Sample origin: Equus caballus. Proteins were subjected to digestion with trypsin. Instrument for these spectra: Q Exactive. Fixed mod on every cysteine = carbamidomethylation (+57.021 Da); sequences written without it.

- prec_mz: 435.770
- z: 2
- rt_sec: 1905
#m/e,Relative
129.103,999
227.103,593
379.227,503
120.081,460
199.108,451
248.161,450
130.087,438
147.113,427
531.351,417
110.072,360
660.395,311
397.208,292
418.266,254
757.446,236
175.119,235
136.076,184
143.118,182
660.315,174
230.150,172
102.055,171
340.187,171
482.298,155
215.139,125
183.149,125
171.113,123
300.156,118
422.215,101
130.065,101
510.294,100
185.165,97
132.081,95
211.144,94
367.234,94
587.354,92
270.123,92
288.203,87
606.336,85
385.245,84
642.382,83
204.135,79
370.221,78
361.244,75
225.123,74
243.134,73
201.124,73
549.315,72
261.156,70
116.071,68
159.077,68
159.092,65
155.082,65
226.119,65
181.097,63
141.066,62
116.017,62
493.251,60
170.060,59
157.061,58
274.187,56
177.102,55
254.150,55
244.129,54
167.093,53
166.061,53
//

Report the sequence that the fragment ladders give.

Precursor m/z 435.770, charge 2+, neutral mass 869.525 Da.

From a start of water plus a proton (19.018), the y ions read from the C-terminal end:
y1 147.113: +128.095 = K
y2 248.161: +101.048 = T
y3 361.244: +113.083 = L/I
y4 418.266: +57.022 = G
y5 531.351: +113.085 = L/I
y6 660.395: +129.044 = E
y7 757.446: +97.051 = P
Interval from the last y ion to the full peptide (MH+): 113.09 = L/I

Beginning at a proton (1.007), read the b ions from the N-terminus:
b2 211.144: +210.137 = a gap that fits L/I + P (order open)
b3 340.187: +129.043 = E
b5 510.294: +170.107 = a gap that fits A + V, or G + L/I (order open)
MH+ - H2O - last b ion: 342.23 = an unresolved gap

So the match is LPELGITK, and its mass works out to 869.522 Da. Note that the steps do not separate L from I.

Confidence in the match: secure, 99%
Fragment annotation: 147.11 is y1 | 248.16 is y2 | 361.24 is y3 | 418.27 is y4 | 531.35 is y5 | 660.40 is y6 | 757.45 is y7 | 379.23 is y7^2 | 211.14 is b2 | 340.19 is b3 | 510.29 is b5 | 129.10 is y1-H2O | 130.09 is y1-NH3 | 230.15 is y2-H2O | 201.12 is y4-NH3^2 | 642.38 is y6-H2O | 370.22 is y7-H2O^2 | 183.15 is a2 | 482.30 is a5 | 300.16 is internal-ELG | 385.25 is internal-LGIT | 397.21 is internal-PELG | 102.06 is immonium E